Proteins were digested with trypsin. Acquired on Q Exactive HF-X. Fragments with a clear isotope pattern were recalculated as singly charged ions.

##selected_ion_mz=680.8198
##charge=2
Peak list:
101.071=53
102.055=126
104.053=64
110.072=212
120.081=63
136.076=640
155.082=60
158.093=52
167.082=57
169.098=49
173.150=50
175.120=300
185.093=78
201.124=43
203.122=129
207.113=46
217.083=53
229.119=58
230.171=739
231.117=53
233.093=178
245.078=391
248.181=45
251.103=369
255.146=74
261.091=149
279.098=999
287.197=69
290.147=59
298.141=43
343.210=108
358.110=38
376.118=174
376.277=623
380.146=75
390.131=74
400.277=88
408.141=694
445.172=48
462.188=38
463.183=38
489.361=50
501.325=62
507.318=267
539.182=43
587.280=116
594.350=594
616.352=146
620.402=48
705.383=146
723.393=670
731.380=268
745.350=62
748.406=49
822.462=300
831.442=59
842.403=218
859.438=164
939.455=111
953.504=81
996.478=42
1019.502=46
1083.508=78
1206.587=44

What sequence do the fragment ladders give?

Since the precursor at m/z 680.8198 has charge 2+, its neutral mass is 1359.625 Da.

The y series goes from the C-terminus, and its starting value is water plus a proton (19.018):
y1 376.277: +357.259 = K(+229.16)
y2 507.318: +131.041 = M
y3 594.350: +87.032 = S
y4 723.393: +129.043 = E
y5 822.462: +99.069 = V
y6 953.504: +131.042 = M
From the final y ion to the whole peptide (MH+): 407.13 = a gap, not read here

b series, read from the N-terminus, starting from a proton (1.007):
b2 279.098: +278.091 = perhaps D + Y, or F + M, or M + M(+15.99) (order unknown)
b3 408.141: +129.043 = E
b4 539.182: +131.041 = M

These singly charged ions give only part of the sequence: (278.091 Da)EMVESMK[TMT6plex].

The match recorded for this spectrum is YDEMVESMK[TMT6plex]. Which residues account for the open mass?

- YD: calculated 278.090, observed 278.091
Calculated mass 1359.625 Da; observed 1359.625 Da.

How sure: confident, 99%
Identified fragments:
102.055 imm. E
104.053 imm. M
136.076 imm. Y
201.124 VE-CO internal
203.122 MV-CO internal
217.083 ES internal
229.119 VE internal
230.171 whole tag
231.117 MV internal
245.078 DE internal
251.103 a2+
261.091 b2-H2O+
279.098 b2+
358.110 DEM-H2O internal
376.118 DEM internal
376.277 y1+
380.146 a3+
390.131 b3-H2O+
408.141 b3+
507.318 y2+
539.182 b4+
594.350 y3+
705.383 y4-H2O+
723.393 y4+
822.462 y5+
953.504 y6+